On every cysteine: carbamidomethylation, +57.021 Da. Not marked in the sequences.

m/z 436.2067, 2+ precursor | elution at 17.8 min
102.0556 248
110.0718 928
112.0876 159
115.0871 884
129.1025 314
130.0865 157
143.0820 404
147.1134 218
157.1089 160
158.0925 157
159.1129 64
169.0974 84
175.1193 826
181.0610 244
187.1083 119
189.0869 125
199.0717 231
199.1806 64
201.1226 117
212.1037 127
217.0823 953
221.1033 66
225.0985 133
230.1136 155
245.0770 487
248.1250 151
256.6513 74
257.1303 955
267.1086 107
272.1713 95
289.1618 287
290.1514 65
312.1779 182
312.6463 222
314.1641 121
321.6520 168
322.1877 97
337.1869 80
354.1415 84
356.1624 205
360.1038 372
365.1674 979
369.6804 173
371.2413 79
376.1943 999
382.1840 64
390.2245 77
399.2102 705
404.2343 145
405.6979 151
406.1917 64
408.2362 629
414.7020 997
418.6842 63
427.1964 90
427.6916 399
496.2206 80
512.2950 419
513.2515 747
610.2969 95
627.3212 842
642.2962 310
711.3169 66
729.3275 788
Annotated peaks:
175.12 → y1 +R
289.16 → y3 +GG
376.19 → y4 +S
513.25 → y5 +H
257.13 → y5 2+
642.30 → y6 +E
321.65 → y6 2+
729.33 → y7 +S
365.17 → y7 2+
143.08 → b1 +[Carbamyl]-V
230.11 → b2 +S
496.22 → b4 +EH
157.11 → y1-H2O
158.09 → y1-NH3
248.13 → y5-H2O 2+
312.65 → y6-H2O 2+
711.32 → y7-H2O
356.16 → y7-H2O 2+
212.10 → b2-H2O
115.09 → a1
427.20 → p-H2O 2+
427.69 → p-NH3 2+
189.09 → int SE-CO
199.07 → int SE-H2O
217.08 → int SE
225.10 → int HS
267.11 → int EH
354.14 → int SEH
102.06 → Imm-E
110.07 → Imm-H
112.09 → Imm-R-NH3
Rank 1: [Carbamyl]-VSEHSGGR, firm, 99%
Modified residues: carbamylation on the N-terminus; Formula: C33H54N14O14; Monoisotopic mass: 870.3944 Da; Mass error: +5.1 ppm; Explained intensity: 62%; Neutral mass: 870.399 Da; Residues whose order the peaks leave open: none

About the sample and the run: The sample was prepared from Homo sapiens. Digest: trypsin. Precursors were fragmented using HCD.